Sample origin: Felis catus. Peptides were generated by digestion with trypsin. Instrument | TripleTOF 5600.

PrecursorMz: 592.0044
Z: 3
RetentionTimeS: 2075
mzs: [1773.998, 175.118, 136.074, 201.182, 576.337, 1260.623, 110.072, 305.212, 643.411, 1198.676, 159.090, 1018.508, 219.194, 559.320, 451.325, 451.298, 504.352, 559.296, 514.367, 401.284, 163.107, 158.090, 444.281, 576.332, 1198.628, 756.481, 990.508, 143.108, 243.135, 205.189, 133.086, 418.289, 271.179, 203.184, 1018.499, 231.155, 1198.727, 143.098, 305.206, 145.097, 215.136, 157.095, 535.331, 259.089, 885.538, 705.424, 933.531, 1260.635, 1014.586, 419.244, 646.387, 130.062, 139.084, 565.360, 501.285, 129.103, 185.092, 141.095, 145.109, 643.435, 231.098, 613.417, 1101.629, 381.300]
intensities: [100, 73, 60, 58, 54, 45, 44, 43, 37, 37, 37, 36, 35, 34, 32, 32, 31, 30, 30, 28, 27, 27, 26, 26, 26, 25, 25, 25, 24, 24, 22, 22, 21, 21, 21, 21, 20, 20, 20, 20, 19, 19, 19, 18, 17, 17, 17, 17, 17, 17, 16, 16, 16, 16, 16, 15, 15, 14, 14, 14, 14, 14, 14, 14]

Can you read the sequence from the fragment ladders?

Precursor m/z 592.0044, charge 3+, neutral mass 1772.991 Da.

Stepping through the y ions from the C-terminus, beginning from water plus a proton (19.018):
y1 175.118: +156.100 = R
y3 401.284: +226.166 = tentatively L/I + L/I
y4 514.367: +113.083 = L/I
y5 643.411: +129.044 = E
y7 885.538: +242.127 = a gap that fits E + L/I (order open)
y8 1014.586: +129.048 = E
y9 1101.629: +87.043 = S
y10 1198.676: +97.047 = P
Delta (MH+ - last y): 575.32 = a gap that fits D + R, after taking off the terminal +304.21 (order open)

Stepping through the b ions from the N-terminus, beginning from a proton (1.007):
b2 576.337: +575.330 = a gap that fits D + R, after taking off the terminal +304.21 (order open)
b ion 1018.508: +442.171 = a gap (residues unknown)
b ion 1260.635: +242.127 = a gap that fits E + L/I (order open)

b 1018.508 plus y 885.538 differs from the neutral mass plus two protons by 129.04 = E
b 1018.508 plus y 643.411 differs from the neutral mass plus two protons by 113.09 = L/I

Putting the steps together: <575.330>PSEELEL<226.166>R. This is not a full sequence. Mass does not tell L from I, so L stands for either.

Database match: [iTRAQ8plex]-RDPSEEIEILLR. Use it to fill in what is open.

[iTRAQ8plex]-RD weighs 575.333, for the gap of 575.330.
LL weighs 226.168, for the gap of 226.166.
Total: 1772.994 Da calculated, 1772.991 Da from the precursor.

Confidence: 99%
Marked peaks: 158.090 -> y1-NH3 | 175.118 -> y1 | 271.179 -> y2-NH3 | 305.212 -> tag ion | 401.284 -> y3 | 514.367 -> y4 | 559.320 -> b2-NH3 | 576.337 -> b2 | 643.411 -> y5 | 885.538 -> y7 | 990.508 -> a6 | 1014.586 -> y8 | 1018.508 -> b6 | 1101.629 -> y9 | 1198.676 -> y10 | 1260.635 -> b8 | 1773.998 -> prec